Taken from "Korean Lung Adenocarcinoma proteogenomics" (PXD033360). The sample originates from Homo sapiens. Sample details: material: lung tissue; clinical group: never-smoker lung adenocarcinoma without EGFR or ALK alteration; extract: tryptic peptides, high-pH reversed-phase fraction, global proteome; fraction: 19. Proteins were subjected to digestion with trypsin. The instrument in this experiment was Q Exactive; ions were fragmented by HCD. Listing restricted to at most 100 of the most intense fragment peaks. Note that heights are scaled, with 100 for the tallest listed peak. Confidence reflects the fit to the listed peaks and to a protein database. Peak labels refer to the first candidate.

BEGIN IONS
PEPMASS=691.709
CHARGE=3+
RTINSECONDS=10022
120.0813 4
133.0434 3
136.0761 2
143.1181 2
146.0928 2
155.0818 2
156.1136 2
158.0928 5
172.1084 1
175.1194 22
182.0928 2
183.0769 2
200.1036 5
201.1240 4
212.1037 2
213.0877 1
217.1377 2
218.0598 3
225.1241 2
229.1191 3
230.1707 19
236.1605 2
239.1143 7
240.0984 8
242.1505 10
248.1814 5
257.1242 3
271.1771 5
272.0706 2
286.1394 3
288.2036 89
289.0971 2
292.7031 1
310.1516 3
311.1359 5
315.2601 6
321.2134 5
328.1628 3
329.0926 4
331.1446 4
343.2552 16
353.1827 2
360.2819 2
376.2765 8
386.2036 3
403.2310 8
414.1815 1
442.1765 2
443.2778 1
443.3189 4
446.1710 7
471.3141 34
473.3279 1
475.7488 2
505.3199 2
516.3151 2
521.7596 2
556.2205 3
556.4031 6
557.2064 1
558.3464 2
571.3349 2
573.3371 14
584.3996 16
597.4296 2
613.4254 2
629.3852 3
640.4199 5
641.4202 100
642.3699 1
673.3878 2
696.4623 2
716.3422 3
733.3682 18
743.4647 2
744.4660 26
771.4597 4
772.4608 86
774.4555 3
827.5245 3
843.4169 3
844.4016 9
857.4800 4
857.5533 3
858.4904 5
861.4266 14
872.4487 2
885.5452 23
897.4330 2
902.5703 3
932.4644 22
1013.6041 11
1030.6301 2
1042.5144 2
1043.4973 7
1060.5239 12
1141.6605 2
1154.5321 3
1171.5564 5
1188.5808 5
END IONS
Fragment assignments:
175.12,y(1) +R
288.20,y(2) +L
403.23,y(3) +D
516.32,y(4) +L
573.34,y(5) +G
733.37,y(6) +C[Carbamidomethyl]
861.43,y(7) +Q
932.46,y(8) +A
1060.52,y(9) +Q
1188.58,y(10) +Q
343.26,b(1) +[TMT6plex]-L
471.31,b(2) +Q
584.40,b(3) +L
641.42,b(4) +G
772.46,b(5) +M
885.55,b(6) +L
1013.60,b(7) +Q
1141.66,b(8) +Q
158.09,y(1)-NH3
271.18,y(2)-NH3
386.20,y(3)-NH3
716.34,y(6)-NH3
843.42,y(7)-H2O
844.40,y(7)-NH3
1042.51,y(9)-H2O
1043.50,y(9)-NH3
521.76,y(9)-H2O++
1171.56,y(10)-NH3
315.26,a(1)
443.32,a(2)
556.40,a(3)
613.43,a(4)
744.47,a(5)
857.55,a(6)
172.11,int QA-CO
200.10,int QA
201.12,int LD-CO
218.06,int C[Carbamidomethyl]G
229.12,int LD
242.15,int QL
257.12,int QQ
286.14,int GLD
289.10,int QC[Carbamidomethyl]
328.16,int QQA
331.14,int C[Carbamidomethyl]GL
446.17,int C[Carbamidomethyl]GLD
133.04,imm C(cam)
230.17,intact tag
Proposed peptide: [TMT6plex]-LQLGMLQQAQC[Carbamidomethyl]GLDLR
Reliability: 0.99
Formula: C85[13C]4H154N25[15N]O26S2
Intensity explained: 82%
Taxon: Homo sapiens
Stretches of unproven order: none